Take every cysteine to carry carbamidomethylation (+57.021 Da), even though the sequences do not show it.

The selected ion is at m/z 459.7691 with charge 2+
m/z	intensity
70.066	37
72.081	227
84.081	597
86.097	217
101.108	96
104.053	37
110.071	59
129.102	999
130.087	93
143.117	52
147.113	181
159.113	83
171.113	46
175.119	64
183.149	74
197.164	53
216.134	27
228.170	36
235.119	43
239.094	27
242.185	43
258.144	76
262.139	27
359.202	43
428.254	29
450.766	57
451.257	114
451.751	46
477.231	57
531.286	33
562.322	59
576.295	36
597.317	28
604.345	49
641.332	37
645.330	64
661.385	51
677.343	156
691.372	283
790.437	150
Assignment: KLTVTNDK
Conf.: very likely
Modifications: none | Chemical formula: C39H71N11O14 | Monoisotopic mass: 917.5182 Da | Error: +5.9 ppm | Explained intensity: 68% | Cleavages seen: 6 of 7 | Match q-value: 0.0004 | Protein match: Isoleucine--tRNA ligase, cytoplasmic (100119155, A0A7M7GD49) | Species: Nasonia vitripennis | Precursor neutral mass: 917.524 Da
Fragment assignments: 72.081 [immonium V]; 84.081 [immonium K-NH3]; 86.097 [immonium L/I]; 101.108 [a1]; 129.102 [y1-H2O]; 130.087 [y1-NH3]; 147.113 [y1]; 242.185 [b2]; 262.139 [y2]; 450.766 [p-H2O++]; 451.257 [p-NH3++]; 477.231 [y4]; 576.295 [y5]; 677.343 [y6]; 790.437 [y7]

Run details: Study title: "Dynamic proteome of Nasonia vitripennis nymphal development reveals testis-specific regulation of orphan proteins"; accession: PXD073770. Sample source (organism): Nasonia vitripennis. Digested with trypsin. Source instrument: Q Exactive HF.